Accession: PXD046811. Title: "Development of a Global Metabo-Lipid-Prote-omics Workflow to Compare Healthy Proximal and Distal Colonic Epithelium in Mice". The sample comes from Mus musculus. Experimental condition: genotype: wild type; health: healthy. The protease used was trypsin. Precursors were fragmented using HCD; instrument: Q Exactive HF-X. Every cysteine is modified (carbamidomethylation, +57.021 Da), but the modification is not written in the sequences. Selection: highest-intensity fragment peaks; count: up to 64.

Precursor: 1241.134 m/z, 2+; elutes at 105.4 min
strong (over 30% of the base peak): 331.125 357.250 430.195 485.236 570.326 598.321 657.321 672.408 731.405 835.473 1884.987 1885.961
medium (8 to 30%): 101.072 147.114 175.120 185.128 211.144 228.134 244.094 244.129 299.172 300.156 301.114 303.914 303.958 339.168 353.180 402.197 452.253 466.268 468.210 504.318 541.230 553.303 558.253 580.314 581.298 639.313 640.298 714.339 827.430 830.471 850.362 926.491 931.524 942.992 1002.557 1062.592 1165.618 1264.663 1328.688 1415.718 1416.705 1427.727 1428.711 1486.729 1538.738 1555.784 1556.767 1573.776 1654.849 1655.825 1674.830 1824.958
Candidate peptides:
  SDQVQVGLVQYSDNIYPAFPLK - very strong, 99%
Modified residues: none | Monoisotopic mass: 2480.2587 Da | Protein match: Collagen alpha-4(VI) chain (Col6a4, A2AX52) | Organism: Mus musculus | Order not shown by the fragments: S1-Q3, S12-D13, N14-I15, P17-A18, P20-L21
Fragment annotation:
ion	m/z
y1	147.114
y3	357.250
y4	504.318
y6	672.408
y7	835.473
y9	1062.592
y11	1264.663
y12	1427.727
y13	1555.784
y14	1654.849
y16	1824.958
b3	331.125
b4	430.195
b5	558.253
b6	657.321
b7	714.339
b8	827.430
b9	926.491
y8-NH3	931.524
b5-NH3	541.230
b6-H2O	639.313
b6-NH3	640.298
a4	402.197
int PL	211.144
int QV	228.134
int DQ	244.094
imm(Q)	101.072